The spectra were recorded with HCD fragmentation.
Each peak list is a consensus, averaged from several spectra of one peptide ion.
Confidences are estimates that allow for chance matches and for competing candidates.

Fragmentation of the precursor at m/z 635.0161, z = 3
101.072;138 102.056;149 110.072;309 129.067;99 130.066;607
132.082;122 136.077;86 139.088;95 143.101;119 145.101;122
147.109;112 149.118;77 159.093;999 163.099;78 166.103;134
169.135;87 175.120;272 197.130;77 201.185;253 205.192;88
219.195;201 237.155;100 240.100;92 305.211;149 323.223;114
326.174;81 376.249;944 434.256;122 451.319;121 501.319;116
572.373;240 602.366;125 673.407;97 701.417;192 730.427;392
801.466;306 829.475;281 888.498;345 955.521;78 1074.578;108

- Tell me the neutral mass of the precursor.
  By the relation M = (m/z − 1.00728) × 3, M is 1902.026 Da.

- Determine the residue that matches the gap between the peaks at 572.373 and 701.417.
  Gap 129.044: glutamate (E), residue mass 129.043.

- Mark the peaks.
  175.120 -> y1, 501.319 -> y5, 602.366 -> y6, 673.407 -> y7, 730.427 -> y8, 801.466 -> y9, 888.498 -> y10, 1074.578 -> y11, 376.249 -> b1, 572.373 -> b3, 701.417 -> b4, 829.475 -> b5, 129.067 -> internal AG, 169.135 -> internal PV-CO, 197.130 -> internal PV, 326.174 -> internal PVE, 101.072 -> Imm-Q, 102.056 -> Imm-E, 159.093 -> Imm-W, 305.211 -> tag ion

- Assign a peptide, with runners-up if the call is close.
  1. [iTRAQ8plex]-APVEQWSAGATGLGVR, near certain, 99%

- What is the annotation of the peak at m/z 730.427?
  m/z 730.427 corresponds to y8, i.e. the last 8 residues (GATGLGVR), charge 1+.